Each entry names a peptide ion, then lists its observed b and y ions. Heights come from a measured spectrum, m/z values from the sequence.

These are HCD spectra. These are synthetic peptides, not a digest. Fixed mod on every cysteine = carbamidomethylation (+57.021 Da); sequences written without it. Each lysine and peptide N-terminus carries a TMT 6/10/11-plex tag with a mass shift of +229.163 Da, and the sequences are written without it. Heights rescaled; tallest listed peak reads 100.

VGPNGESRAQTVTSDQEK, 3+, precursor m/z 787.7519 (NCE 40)
(329.2386 95) = b1
(376.2757 100) = y1
(386.2601 50) = b2
(505.3183 34) = y2
(513.7802 17) = b8^2
(597.3558 24) = b4
(613.3279 8) = b10^2
(633.3769 99) = y3
(654.3773 15) = b5
(663.8518 10) = b11^2
(713.3860 10) = b12^2
(748.4039 24) = y4
(763.9099 10) = b13^2
(783.4199 58) = b6
(789.9179 44) = y12^2
(807.4258 4) = b14^2
(835.4359 41) = y5
(864.9393 80) = b15^2
(870.4518 19) = b7
(882.9499 10) = y14^2
(928.9686 14) = b16^2
(936.4836 70) = y6
(988.4977 22) = y16^2
(993.4899 12) = b17^2
(1017.0085 75) = y17^2
(1026.5530 6) = b8
(1035.5520 25) = y7
(1097.5901 6) = b9
(1136.5996 24) = y8
(1264.6582 9) = y9
(1335.6953 13) = y10

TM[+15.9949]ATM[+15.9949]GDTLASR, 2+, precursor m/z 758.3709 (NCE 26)
(175.1190 14) = y1
(262.1510 3) = y2
(331.2179 14) = b1
(333.1881 4) = y3
(446.2722 2) = y4
(478.2533 6) = b2
(547.3198 100) = y5
(549.2904 5) = b3
(650.3381 4) = b4
(662.3468 2) = y6
(719.3682 14) = y7
(797.3735 3) = b5
(866.4036 2) = y8
(967.4513 5) = y9
(969.4219 50) = b7
(1038.4884 7) = y10
(1070.4696 4) = b8
(1183.5536 5) = b9
(1185.5238 7) = y11
(1254.5907 5) = b10
(1341.6228 5) = b11

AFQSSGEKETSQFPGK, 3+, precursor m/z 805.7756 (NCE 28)
(265.6786 1) = y3^2
(301.2073 8) = b1
(376.2757 2) = y1
(433.2972 2) = y2
(448.2757 4) = b2
(530.3500 35) = y3
(576.3343 6) = b3
(647.3638 5) = b8^2
(663.3663 2) = b4
(677.4184 11) = y4
(711.8851 17) = b9^2
(740.4322 11) = y9^2
(750.3984 3) = b5
(762.4089 12) = b10^2
(804.9535 100) = y10^2
(833.4642 6) = y11^2
(869.9542 25) = b12^2
(876.9803 7) = y12^2
(892.5090 5) = y6
(920.4963 7) = y13^2
(936.4624 4) = b7
(943.4885 39) = b13^2
(984.5256 4) = y14^2
(993.5566 5) = y7
(1058.0598 11) = y15^2
(1122.5992 3) = y8

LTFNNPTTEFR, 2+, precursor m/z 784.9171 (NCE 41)
(175.1190 72) = y1
(322.1874 100) = y2
(343.2543 73) = b1
(444.3019 55) = b2
(451.2299 10) = y3
(552.2776 11) = y4
(591.3704 30) = b3
(653.3253 4) = y5
(705.4133 64) = b4
(750.3781 38) = y6
(819.4562 65) = b5
(864.4210 12) = y7
(916.5090 3) = b6
(978.4639 9) = y8
(1017.5566 3) = b7
(1118.6044 2) = b8
(1125.5323 11) = y9
(1226.5801 18) = y10
(1247.6470 1) = b9

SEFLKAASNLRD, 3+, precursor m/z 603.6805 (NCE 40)
(134.0448 7) = y1
(290.1459 15) = y2
(317.2022 31) = b1
(403.2299 14) = y3
(446.2448 62) = b2
(517.2729 7) = y4
(532.3312 85) = b5^2
(552.3221 11) = y8^2
(567.8498 58) = b6^2
(593.3132 55) = b3
(603.3683 54) = b7^2
(608.8642 13) = y9^2
(646.8843 39) = b8^2
(675.3420 26) = y6
(682.3984 23) = y10^2
(703.9058 100) = b9^2
(706.3973 26) = b4
(746.3792 38) = y7
(760.4479 40) = b10^2

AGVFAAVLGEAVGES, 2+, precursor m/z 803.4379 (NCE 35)
(235.0925 1) = y2
(292.1139 2) = y3
(301.2073 2) = b1
(358.2288 2) = b2
(391.1823 3) = y4
(457.2972 9) = b3
(462.2195 2) = y5
(604.3656 13) = b4
(675.4027 27) = b5
(746.4398 100) = b6
(845.5082 95) = b7
(958.5923 20) = b8
(1015.6138 10) = b9
(1144.6564 11) = b10
(1215.6935 6) = b11

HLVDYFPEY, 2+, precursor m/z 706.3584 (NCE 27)
(182.0812 2) = y1
(311.1237 4) = y2
(347.7079 8) = b4^2
(367.2291 4) = b1
(408.1765 100) = y3
(429.2396 17) = b5^2
(480.3132 5) = b2
(502.7738 8) = b6^2
(551.3002 3) = b7^2
(555.2449 6) = y4
(579.3816 7) = b3
(615.8215 3) = b8^2
(694.4086 16) = b4
(857.4719 26) = b5
(1004.5403 57) = b6
(1230.6356 1) = b8

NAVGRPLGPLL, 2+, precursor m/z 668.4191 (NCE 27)
(342.2387 34) = y3
(344.2131 66) = b1
(364.2242 16) = b5^2
(399.2602 36) = y4
(415.2502 68) = b2
(469.2927 25) = b7^2
(497.8034 34) = b8^2
(514.3187 61) = b3
(546.3298 19) = b9^2
(602.8718 100) = b10^2
(609.3970 48) = y6
(727.4412 34) = b5
(822.5196 42) = y8
(921.5880 43) = y9
(992.6251 30) = y10